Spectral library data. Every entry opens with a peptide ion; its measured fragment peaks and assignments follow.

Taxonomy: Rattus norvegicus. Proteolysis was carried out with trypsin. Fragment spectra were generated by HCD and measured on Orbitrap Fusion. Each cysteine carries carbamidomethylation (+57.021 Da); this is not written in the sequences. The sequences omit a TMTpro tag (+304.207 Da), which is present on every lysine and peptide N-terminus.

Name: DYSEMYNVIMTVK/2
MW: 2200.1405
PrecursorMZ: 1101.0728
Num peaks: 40
136.076 91 imm. Y
173.150 70
173.499 412
230.170 475
233.180 207
278.113 74 internal YN
305.214 429 tag ion
388.288 124
409.154 71 internal MYN
418.298 246
420.241 614 b1
451.319 999 y1
519.346 268
522.356 156
550.388 381 y2
555.310 74 a2
583.304 209 b2
592.425 73
600.403 106
618.414 178
619.417 205
638.387 86
651.435 379 y3
670.336 175 b3
771.383 102 a4
782.475 405 y4
786.458 90
799.378 578 b4
895.559 253 y5
930.418 502 b5
1065.486 106 a6
1093.482 205 b6
1109.671 71
1207.523 334 b7
1208.527 375 b7 13C
1279.599 79
1306.595 184 b8
1307.594 340
1419.676 71 b9
1420.677 156
Reliability: 99%

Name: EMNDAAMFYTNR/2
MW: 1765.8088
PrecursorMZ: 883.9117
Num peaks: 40
120.081 161 imm. F
173.499 219
175.119 282 y1
230.170 270
272.136 123 y2-NH3
278.117 206
289.162 119 y2
305.215 187 tag ion
397.688 119
406.262 109 a1
433.206 129
434.257 416 b1
437.232 341
451.230 474
451.320 170
476.217 202
564.793 303
573.331 131
592.802 114
604.362 139
623.405 120
644.369 127
700.342 133 y5
701.390 235
707.372 152
764.393 334
781.420 159
794.368 259 b4
865.404 169 b5
901.452 161
902.418 111 y7
936.441 354 b6
973.456 999 y8
1067.482 184 b7
1333.567 145 y11
1594.673 107
1605.681 168
1606.679 348
1609.689 248
1611.697 391
Reliability: 99%